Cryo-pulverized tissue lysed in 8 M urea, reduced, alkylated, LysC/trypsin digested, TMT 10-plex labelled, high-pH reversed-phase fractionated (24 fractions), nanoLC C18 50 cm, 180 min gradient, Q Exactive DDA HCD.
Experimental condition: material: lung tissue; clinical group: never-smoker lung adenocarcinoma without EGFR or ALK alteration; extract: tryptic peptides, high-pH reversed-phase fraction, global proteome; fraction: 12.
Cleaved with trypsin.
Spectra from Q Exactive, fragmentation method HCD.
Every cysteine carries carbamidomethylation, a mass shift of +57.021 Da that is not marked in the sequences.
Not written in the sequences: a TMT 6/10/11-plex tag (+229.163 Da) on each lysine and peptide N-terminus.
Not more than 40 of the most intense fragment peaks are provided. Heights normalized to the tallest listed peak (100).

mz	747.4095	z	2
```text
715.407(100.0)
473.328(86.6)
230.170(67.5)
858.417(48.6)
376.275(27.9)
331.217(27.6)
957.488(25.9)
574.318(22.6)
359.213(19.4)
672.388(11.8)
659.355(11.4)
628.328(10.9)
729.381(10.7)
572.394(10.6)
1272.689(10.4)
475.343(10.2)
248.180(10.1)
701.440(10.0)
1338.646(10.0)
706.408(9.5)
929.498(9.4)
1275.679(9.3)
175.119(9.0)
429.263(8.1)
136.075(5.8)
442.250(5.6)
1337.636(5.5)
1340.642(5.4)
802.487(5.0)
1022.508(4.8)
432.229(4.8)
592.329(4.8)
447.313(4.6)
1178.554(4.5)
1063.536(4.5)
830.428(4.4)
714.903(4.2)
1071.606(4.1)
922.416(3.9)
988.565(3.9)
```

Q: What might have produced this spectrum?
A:
1) EM(ox)WTEVPK | 0.99

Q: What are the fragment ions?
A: cleaved tag (230.170); a1 (331.217); b1 (359.213); y1 (376.275); b2-CH4SO (442.250); y2 (473.328); y3 (572.394); b3-CH4SO (628.328); y4 (701.440); precursor-CH4SO^2 (715.407); b4-CH4SO (729.381); y5 (802.487); b5-CH4SO (858.417); b5 (922.416); b6-CH4SO (957.488); y6 (988.565); y7-CH4SO (1071.606)